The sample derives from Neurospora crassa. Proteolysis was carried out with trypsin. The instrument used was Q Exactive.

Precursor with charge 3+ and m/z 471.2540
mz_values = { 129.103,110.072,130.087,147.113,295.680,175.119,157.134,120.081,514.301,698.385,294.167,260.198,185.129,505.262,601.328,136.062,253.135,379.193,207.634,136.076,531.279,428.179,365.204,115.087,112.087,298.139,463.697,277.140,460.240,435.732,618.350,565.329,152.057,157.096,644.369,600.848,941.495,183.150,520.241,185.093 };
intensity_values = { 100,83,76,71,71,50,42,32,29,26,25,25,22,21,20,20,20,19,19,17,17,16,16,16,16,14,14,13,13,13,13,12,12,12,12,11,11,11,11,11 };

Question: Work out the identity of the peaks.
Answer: y1+ = 147.113, y2+ = 260.198, b2+ = 185.129, b9++ = 520.241, y1-H2O+ = 129.103, y1-NH3+ = 130.087, y10-H3PO4++ = 565.329, y11-H3PO4++ = 600.848, b6-H3PO4+ = 644.369, b8-H3PO4++ = 435.732, b9-H3PO4+ = 941.495, a2+ = 157.134, int. PEA = 298.139, int. AHR = 365.204, immonium H = 110.072, immonium R-NH3 = 112.087

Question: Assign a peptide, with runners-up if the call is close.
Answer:
#1 IAHRPS[Phospho]PEALIK (0.99)

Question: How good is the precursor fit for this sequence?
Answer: Theory gives m/z 471.2534; the error is then +1.2 ppm.

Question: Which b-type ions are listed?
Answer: b2 and b9.